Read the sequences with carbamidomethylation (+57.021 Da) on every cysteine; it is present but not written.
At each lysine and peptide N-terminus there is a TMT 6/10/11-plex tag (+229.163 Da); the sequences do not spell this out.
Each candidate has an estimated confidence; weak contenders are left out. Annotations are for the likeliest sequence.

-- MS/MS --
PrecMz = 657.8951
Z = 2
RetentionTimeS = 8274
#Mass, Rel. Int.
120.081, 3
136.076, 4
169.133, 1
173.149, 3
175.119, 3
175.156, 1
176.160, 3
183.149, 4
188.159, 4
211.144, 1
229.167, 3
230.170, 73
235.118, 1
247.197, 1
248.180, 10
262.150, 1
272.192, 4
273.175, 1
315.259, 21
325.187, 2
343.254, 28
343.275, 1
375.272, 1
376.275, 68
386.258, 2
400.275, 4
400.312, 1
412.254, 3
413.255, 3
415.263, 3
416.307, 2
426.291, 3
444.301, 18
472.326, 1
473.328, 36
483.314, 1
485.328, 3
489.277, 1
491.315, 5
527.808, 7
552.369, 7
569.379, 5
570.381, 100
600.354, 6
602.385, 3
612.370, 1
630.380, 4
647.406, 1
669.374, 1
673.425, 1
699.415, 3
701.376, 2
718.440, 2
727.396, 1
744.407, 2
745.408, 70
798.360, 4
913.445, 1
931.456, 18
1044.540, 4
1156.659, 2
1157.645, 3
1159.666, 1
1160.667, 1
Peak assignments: 376.275 = y1 +K | 473.328 = y2 +P | 570.381 = y3 +P | 343.254 = b1 +I | 444.301 = b2 +T | 630.380 = b3 +W | 745.408 = b4 +D | 552.369 = y3-H2O | 426.291 = b2-H2O | 612.370 = b3-H2O | 727.396 = b4-H2O | 315.259 = a1 | 416.307 = a2 | 602.385 = a3 | 230.170 = tag ion
Matches: {"ITWDPPK": "50%", "LTWDPPK": "50%"}
Leucine and isoleucine cannot be told apart here.

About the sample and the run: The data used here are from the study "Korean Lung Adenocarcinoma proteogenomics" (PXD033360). Biological source: Homo sapiens. Conditions of this sample: material: lung tissue; clinical group: never-smoker lung adenocarcinoma without EGFR or ALK alteration; extract: tryptic peptides, high-pH reversed-phase fraction, global proteome; fraction: 10. Proteolysis: trypsin. These are HCD spectra acquired on Q Exactive.